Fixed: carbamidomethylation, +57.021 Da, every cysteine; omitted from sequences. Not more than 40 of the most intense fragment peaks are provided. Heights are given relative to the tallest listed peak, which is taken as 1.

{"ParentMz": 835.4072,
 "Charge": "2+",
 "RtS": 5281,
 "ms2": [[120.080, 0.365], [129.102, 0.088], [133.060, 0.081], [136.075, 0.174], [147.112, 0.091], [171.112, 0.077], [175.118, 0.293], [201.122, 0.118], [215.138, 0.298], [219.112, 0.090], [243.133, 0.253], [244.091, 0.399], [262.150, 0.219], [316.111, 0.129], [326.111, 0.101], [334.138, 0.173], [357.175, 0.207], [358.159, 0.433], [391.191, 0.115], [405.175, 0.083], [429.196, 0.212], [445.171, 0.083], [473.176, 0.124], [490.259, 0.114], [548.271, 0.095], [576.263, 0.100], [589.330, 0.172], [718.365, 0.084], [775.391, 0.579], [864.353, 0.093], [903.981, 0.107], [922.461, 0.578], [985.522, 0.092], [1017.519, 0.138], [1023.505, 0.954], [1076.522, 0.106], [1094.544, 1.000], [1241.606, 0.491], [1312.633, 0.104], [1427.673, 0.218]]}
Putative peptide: LEDAFATFGEVVESR 99%
Mods: none
Formula: C74H112N18O26
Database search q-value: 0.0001
Residues whose order the peaks leave open: L1-E2
Peak assignments: y1 at 175.118, y2 at 262.150, y3 at 391.191, y4 at 490.259, y5 at 589.330, y6 at 718.365, y7 at 775.391, y8 at 922.461, y9 at 1023.505, y10 at 1094.544, y11 at 1241.606, y13 at 1427.673, b2 at 243.133, b3 at 358.159, b4 at 429.196, b5 at 576.263, y10-H2O at 1076.522, a2 at 215.138, a5 at 548.271, int AF at 219.112, int EDA at 316.111, int DAF at 334.138, int DAFA at 405.175, imm F at 120.080

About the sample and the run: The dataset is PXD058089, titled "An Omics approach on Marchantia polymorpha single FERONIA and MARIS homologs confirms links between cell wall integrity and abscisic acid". The sample was sourced from Marchantia polymorpha. Protease for the digest: trypsin. Acquired on Q Exactive Plus with HCD.